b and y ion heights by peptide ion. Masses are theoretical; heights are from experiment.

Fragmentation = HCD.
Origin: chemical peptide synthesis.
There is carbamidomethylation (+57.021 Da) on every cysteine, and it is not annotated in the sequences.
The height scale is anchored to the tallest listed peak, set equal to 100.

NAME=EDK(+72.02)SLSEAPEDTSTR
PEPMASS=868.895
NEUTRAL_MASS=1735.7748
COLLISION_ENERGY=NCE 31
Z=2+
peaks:
'175.119': 29 y1
'245.077': 14 b2
'363.199': 15 y3
'438.707': 1 y8(2+)
'445.193': 41 b3
'464.246': 33 y4
'532.225': 13 b4
'579.273': 6 y5
'603.286': 3 y11(2+)
'637.275': 1 b11(2+)
'708.316': 2 y6
'746.860': 6 y13(2+)
'805.369': 100 y7
'861.384': 23 b7
'876.406': 21 y8
'932.421': 5 b8
'1005.448': 20 y9
'1092.480': 52 y10
'1205.564': 14 y11
'1292.596': 5 y12
'1492.713': 2 y13

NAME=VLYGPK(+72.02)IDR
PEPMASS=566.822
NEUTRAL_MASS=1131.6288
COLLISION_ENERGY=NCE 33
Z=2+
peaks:
'175.119': 20 y1
'213.160': 29 b2
'290.146': 5 y2
'302.177': 1 y4(2+)
'350.703': 39 y5(2+)
'379.214': 20 y6(2+)
'403.230': 8 y3
'433.245': 1 b4
'460.745': 16 y7(2+)
'603.346': 7 y4
'700.399': 32 y5
'757.420': 77 y6
'920.484': 100 y7
'1033.568': 8 y8

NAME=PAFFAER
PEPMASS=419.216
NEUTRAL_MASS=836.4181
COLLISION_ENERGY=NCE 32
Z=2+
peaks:
'169.097': 72 b2
'175.119': 27 y1
'261.637': 1 y4(2+)
'304.162': 3 y2
'316.166': 12 b3
'335.171': 2 y5(2+)
'375.199': 20 y3
'463.234': 1 b4
'522.267': 46 y4
'534.271': 1 b5
'663.314': 1 b6
'669.336': 100 y5
'740.373': 90 y6

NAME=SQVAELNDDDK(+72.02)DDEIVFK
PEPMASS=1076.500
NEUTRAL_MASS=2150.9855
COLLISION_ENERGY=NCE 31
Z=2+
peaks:
'147.113': 13 y1
'216.098': 100 b2
'294.181': 40 y2
'315.166': 51 b3
'386.203': 25 b4
'393.250': 24 y3
'506.334': 8 y4
'515.246': 18 b5
'590.790': 1 y9(2+)
'628.330': 4 b6
'635.376': 5 y5
'644.289': 2 b11(2+)
'648.304': 2 y10(2+)
'750.403': 7 y6
'865.430': 9 y7
'880.379': 1 b15(2+)
'883.902': 1 y14(2+)
'919.421': 1 y15(2+)
'929.913': 1 b16(2+)
'1065.546': 7 y8
'1087.454': 1 b10
'1180.573': 6 y9
'1287.570': 2 b11
'1295.600': 12 y10
'1402.597': 1 b12
'1410.627': 10 y11
'1524.670': 25 y12
'1637.754': 12 y13
'1646.666': 1 b14
'1766.797': 4 y14
'1837.834': 8 y15
'1936.902': 1 y16

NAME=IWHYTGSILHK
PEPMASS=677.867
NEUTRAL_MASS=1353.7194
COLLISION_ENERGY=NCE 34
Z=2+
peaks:
'147.113': 37 y1
'284.172': 64 y2
'300.171': 12 b2
'397.256': 16 y3
'437.230': 67 b3
'528.285': 100 y9(2+)
'621.325': 13 y10(2+)
'654.393': 14 y6
'755.441': 69 y7
'845.394': 11 b7
'918.504': 94 y8
'958.478': 10 b8
'1055.563': 51 y9
'1071.562': 8 b9